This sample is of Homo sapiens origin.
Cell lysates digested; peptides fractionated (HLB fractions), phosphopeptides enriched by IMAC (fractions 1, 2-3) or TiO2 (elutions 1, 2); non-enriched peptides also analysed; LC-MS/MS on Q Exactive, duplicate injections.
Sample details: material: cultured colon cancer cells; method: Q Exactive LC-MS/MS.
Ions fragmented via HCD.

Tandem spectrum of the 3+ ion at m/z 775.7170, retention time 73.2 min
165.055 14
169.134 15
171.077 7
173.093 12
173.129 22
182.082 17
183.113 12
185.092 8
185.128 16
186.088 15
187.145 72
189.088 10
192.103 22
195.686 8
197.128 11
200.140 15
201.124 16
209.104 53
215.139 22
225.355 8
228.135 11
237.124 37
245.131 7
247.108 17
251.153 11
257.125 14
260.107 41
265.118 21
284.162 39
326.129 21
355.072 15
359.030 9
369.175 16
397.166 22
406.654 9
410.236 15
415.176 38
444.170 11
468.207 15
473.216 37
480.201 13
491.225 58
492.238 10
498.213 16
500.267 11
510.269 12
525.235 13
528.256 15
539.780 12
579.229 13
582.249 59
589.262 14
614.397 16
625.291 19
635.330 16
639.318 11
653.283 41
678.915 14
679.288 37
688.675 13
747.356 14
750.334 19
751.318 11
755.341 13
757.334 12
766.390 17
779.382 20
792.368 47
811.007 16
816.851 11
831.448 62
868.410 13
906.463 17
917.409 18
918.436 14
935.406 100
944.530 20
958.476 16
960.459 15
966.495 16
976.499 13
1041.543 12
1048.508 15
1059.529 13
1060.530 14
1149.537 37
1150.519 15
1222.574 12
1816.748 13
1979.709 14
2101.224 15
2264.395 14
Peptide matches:
- YTLNNWLATVTLGQAGMHATY (firm)
Protein match: Mitochondrial import receptor subunit TOM40 homolog (TOMM40, O96008); Precursor neutral mass: 2324.129 Da; Residues whose order the peaks leave open: Y1-T2, L3-W6, L7-A8, T9-V10, T11-L12, G13-Q14, G16-M17, H18-T20
Peak assignments:
182.082 → y1
491.225 → y4
679.288 → y6
750.334 → y7
935.406 → y9
468.207 → y9^2+
1149.537 → y11
265.118 → b2
792.368 → b6
976.499 → b8
473.216 → y4-H2O
247.108 → b2-H2O
589.262 → b5-NH3
958.476 → b8-H2O
1059.529 → b9-H2O
237.124 → a2
257.125 → int GQA
260.107 → int AGM
326.129 → int GMH
397.166 → int AGMH
415.176 → int NNW
528.256 → int LNNW
1060.530 → b9-H2O 13C